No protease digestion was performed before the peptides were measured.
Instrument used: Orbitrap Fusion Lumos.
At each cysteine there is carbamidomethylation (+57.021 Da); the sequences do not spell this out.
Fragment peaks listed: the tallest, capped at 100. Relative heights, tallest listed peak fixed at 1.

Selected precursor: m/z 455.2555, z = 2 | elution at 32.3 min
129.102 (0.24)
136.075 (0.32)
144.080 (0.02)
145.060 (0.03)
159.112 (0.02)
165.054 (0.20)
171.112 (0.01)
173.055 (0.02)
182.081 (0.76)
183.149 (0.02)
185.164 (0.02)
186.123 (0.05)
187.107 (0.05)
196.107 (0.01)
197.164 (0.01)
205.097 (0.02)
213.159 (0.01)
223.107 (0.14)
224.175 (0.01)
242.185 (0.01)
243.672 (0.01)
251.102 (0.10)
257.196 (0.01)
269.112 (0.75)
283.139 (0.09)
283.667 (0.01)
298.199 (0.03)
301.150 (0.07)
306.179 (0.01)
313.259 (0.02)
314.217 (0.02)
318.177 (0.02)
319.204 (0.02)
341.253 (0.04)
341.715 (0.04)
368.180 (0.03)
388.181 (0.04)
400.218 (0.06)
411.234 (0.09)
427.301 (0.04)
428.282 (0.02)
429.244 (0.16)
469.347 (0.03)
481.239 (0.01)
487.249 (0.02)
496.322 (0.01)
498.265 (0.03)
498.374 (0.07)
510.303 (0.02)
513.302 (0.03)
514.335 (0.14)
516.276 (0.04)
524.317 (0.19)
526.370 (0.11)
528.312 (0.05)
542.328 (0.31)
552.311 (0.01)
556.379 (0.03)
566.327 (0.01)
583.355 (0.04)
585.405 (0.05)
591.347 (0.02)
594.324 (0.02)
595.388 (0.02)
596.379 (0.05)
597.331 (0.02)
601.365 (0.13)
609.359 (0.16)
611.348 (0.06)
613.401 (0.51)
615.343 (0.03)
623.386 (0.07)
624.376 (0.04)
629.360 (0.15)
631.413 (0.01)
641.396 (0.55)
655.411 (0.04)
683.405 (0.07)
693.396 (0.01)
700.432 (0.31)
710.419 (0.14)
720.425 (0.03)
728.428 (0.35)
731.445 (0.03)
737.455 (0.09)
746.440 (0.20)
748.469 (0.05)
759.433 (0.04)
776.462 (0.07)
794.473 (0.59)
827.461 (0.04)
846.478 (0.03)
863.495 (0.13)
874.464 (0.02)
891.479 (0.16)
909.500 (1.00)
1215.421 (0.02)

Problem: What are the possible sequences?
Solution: DGKKIVSY (near certain, 99%)

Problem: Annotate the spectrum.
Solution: [(909.50, "precursor"), (182.08, "y1"), (269.11, "y2"), (794.47, "y7"), (641.40, "b6"), (613.40, "a6"), (728.43, "b7"), (136.08, "imm. Y"), (542.33, "b5"), (700.43, "a7"), (524.32, "b5-H2O"), (429.24, "b4"), (609.36, "y5"), (514.34, "a5"), (710.42, "b7-H2O"), (251.10, "y2-H2O"), (411.23, "b4-H2O"), (283.14, "b3-H2O"), (737.46, "y6"), (776.46, "y7-H2O"), (623.39, "b6-H2O"), (301.15, "b3"), (186.12, "int(GK)"), (187.11, "int(VS)"), (341.25, "int(KIV)"), (624.38, "b6-NH3"), (427.30, "int(GKKI)"), (368.18, "y3"), (720.43, "y6-NH3"), (145.06, "a2"), (469.35, "int(KKIV)"), (173.06, "b2"), (428.28, "int(KIVS)"), (314.22, "int(GKK)"), (159.11, "int(VS-CO)"), (185.16, "int(IV-CO)"), (591.35, "y5-H2O"), (213.16, "int(IV)"), (257.20, "int(KK)"), (242.19, "int(KI)")]

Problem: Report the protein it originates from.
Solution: Nuclease EXOG, mitochondrial (EXOG, Q9Y2C4, Homo sapiens), residues 207 to 214.

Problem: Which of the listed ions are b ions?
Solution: b2, b3, b4, b5, b6 and b7.

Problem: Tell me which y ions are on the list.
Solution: y1, y2, y3, y5, y6 and y7.